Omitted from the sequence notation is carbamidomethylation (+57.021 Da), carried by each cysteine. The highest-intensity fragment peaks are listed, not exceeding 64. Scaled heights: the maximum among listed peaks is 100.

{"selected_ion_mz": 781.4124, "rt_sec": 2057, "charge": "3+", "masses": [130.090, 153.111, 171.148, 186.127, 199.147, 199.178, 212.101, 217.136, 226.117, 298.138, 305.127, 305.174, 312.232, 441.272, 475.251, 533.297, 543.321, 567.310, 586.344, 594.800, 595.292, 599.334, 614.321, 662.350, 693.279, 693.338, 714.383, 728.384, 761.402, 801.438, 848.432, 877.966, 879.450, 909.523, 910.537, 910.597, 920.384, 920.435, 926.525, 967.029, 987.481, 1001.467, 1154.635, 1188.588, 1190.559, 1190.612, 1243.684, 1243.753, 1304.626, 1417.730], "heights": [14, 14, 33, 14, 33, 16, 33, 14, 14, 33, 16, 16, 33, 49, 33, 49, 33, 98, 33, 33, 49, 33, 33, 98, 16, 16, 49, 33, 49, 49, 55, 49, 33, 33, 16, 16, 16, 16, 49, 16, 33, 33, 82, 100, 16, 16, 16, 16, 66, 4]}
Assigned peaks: 533.297 = y5, 662.350 = y6, 761.402 = y7, 848.432 = y8, 1188.588 = y11, 594.800 = y11^2, 877.966 = y17^2, 199.147 = b2, 312.232 = b3, 441.272 = b4, 926.525 = b9, 1154.635 = b11, 171.148 = a2
Candidate sequences: {"VVLEFPAGLIDPNESVESTAVR": "90%"}
Modifications: none; Chemical formula: C104H168N26O35; Calculated monoisotopic mass: 2341.2165 Da; Bonds covered: 10 of 21; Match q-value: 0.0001; Measured neutral mass: 2341.215 Da

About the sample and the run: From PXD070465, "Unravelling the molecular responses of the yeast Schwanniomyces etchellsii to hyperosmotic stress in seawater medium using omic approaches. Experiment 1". Sample conditions: organism: Schwanniomyces etchellsii; strain: CECT 11406; material: yeast cells. The peptides result from digestion with trypsin. Measurements were performed with TripleTOF 6600+ as the instrument.